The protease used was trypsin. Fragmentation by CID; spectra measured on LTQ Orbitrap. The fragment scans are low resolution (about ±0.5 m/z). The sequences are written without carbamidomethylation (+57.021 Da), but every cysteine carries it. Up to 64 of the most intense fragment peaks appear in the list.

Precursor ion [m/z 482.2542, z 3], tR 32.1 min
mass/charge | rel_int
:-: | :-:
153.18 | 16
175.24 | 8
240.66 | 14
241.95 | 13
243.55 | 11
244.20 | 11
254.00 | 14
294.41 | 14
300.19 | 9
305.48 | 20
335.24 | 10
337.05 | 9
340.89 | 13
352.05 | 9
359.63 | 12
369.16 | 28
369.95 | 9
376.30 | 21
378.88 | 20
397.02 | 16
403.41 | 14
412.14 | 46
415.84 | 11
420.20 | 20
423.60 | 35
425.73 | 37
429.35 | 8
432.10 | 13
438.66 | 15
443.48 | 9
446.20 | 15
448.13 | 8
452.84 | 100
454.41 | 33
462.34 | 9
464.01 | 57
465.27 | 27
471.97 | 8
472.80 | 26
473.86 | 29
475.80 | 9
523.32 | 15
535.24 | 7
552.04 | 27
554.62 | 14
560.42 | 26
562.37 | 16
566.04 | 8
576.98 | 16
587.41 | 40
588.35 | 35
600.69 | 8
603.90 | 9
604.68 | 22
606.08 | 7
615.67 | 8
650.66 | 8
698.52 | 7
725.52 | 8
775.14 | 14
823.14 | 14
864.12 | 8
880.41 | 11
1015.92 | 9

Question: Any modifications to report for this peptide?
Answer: Negative.

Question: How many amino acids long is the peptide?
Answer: It has 13 residues.

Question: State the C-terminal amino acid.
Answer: Lysine, symbol K.

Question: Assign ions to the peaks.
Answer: {"y(3)++": 153.18, "y(4)+": 376.30, "y(5)+": 523.32, "y(8)++": 425.73, "b(4)++": 241.95, "b(7)++": 412.14, "b(9)++": 535.24, "b(4)-NH3+": 465.27, "b(7)-H2O++": 403.41, "b(8)-H2O++": 452.84}

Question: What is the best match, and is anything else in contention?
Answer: EHSQLDLVFAGTK
Estimated probability: 0.90

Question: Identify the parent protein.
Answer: Polyribonucleotide nucleotidyltransferase (pnp, B2UNA9), residues 170 to 182.

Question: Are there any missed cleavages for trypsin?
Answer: Missed cleavages: none.

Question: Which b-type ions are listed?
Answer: b4, b7 and b9.

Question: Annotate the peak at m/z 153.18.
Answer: Assignment for m/z 153.18: y(3)++, i.e. the last 3 residues (GTK), charge 2+.